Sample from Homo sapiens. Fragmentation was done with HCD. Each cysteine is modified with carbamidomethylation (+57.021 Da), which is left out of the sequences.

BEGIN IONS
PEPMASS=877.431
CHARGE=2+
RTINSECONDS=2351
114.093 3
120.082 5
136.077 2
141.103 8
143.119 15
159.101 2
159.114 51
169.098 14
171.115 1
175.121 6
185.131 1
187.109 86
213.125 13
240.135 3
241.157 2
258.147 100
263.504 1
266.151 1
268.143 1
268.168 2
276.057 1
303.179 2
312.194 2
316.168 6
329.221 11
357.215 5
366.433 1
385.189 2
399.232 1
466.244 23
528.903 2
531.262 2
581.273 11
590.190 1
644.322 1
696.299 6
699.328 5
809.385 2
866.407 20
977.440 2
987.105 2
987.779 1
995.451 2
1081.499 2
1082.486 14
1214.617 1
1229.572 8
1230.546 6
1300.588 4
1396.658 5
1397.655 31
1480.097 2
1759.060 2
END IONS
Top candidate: SVAVPAFSQ(deam)GLDDYGAR (near certain, 99%)
Calculated monoisotopic mass: 1752.8319 Da | Backbone bonds with an ion: 13 of 16 | Observed mass: 1752.847 Da
Fragment assignments: {"y1": 175.121, "y3": 303.179, "y4": 466.244, "y5": 581.273, "y6": 696.299, "y7": 809.385, "y8": 866.407, "y9": 995.451, "y10": 1082.486, "y12": 1300.588, "y13": 1397.655, "y13^2+": 699.328, "b2": 187.109, "b3": 258.147, "b4": 357.215, "y9-H2O": 977.440, "b2-H2O": 169.098, "b3-H2O": 240.135, "a2": 159.114, "a4": 329.221, "internal VA-CO": 143.119, "internal VA": 171.115, "internal AVP": 268.168, "internal PAF": 316.168, "imm F": 120.082, "imm Y": 136.077}